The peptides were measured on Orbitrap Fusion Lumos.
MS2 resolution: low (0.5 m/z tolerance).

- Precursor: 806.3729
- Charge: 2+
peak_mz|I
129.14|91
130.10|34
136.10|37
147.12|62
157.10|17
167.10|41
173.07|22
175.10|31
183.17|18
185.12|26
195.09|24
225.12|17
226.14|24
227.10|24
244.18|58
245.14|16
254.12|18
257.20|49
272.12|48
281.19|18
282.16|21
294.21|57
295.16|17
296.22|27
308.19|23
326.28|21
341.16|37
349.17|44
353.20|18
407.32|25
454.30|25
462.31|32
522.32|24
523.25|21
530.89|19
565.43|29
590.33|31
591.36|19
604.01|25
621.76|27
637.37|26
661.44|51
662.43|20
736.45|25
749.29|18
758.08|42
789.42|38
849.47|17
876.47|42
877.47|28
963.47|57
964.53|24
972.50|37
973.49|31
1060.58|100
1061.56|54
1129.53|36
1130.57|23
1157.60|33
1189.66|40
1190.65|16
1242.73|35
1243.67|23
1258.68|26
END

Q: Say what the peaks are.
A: 175.10 is y1 +R; 349.17 is y3 +SS; 462.31 is y4 +L; 590.33 is y5 +Q; 661.44 is y6 +A; 789.42 is y7 +Q; 876.47 is y8 +S; 963.47 is y9 +S; 1060.58 is y10 +P; 530.89 is y10²⁺; 173.07 is b2 +DG; 272.12 is b3 +V; 157.10 is y1-H2O; 1129.53 is y11-H3PO4; 565.43 is y11-H3PO4²⁺; 1242.73 is y12-H3PO4; 254.12 is b3-H2O; 454.30 is b5-H3PO4; 244.18 is a3; 662.43 is y6 isotope; 877.47 is y8 isotope; 964.53 is y9 isotope; 1061.56 is y10 isotope; 1130.57 is y11-H3PO4 isotope; 1243.67 is y12-H3PO4 isotope

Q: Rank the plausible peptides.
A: DGVLS(+79.97)PSSQAQLSSR (0.99)

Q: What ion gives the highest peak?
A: The ion y10 gives the peak at m/z 1060.58; it corresponds to the last 10 residues (PSSQAQLSSR), charge 1+.

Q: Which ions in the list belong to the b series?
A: b2 and b3.